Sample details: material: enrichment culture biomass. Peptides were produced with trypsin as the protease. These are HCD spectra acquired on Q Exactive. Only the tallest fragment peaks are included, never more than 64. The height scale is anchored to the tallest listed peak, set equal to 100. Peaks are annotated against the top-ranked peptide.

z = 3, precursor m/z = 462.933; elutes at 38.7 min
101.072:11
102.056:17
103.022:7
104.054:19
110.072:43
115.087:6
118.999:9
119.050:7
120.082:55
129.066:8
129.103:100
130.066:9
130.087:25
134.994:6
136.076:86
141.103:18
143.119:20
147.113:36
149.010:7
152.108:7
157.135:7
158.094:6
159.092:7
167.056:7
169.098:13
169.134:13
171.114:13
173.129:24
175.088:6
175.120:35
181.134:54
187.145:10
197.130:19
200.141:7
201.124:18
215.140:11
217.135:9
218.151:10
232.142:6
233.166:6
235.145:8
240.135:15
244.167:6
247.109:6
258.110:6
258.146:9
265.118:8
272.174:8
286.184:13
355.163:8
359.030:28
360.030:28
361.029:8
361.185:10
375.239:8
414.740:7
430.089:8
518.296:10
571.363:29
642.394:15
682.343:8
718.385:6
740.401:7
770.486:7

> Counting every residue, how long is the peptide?
Peptide length = 13 residues.

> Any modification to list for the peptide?
No, nothing to report.

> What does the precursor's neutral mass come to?
The m/z less the proton mass (1.00728), all multiplied by 3, is 1385.777 Da.

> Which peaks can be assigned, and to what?
175.12 y1 +R, 375.24 y3 +SI, 571.36 y5 +PV, 286.18 y5^2, 642.39 y6 +A, 770.49 y7 +K, 197.13 b2 +VP, 158.09 y1-17, 169.13 a2, 258.11 internal-AGE, 355.16 internal-PAGE, 102.06 immonium E, 136.08 immonium Y

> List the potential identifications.
  VPAGEYKAPVSIR [very strong]